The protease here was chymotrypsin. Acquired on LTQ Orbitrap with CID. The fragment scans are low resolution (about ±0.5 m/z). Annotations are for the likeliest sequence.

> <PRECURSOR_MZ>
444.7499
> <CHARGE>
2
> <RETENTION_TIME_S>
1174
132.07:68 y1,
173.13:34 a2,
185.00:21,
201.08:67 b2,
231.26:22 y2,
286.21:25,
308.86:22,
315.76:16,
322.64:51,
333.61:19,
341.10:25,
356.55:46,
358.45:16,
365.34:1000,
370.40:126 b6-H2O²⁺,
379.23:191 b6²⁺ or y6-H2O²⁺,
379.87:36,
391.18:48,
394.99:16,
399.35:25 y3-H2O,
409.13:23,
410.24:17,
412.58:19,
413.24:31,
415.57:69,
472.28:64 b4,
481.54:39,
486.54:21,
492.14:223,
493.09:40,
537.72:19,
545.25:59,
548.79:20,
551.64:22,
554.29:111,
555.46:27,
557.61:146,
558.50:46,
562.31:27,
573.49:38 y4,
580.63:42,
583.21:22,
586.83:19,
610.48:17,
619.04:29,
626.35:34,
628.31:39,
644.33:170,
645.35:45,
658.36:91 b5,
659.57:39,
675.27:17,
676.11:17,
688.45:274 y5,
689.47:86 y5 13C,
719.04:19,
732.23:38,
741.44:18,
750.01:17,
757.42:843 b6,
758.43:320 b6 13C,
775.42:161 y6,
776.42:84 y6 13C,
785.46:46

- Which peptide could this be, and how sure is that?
  ISDRWVL (prob. 0.99)

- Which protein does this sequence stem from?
  Prothrombin (F2, P00734), residues 396 to 402; it is shared, with other genes numbering 1.

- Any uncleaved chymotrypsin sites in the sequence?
  Count: 1. Location: after W5.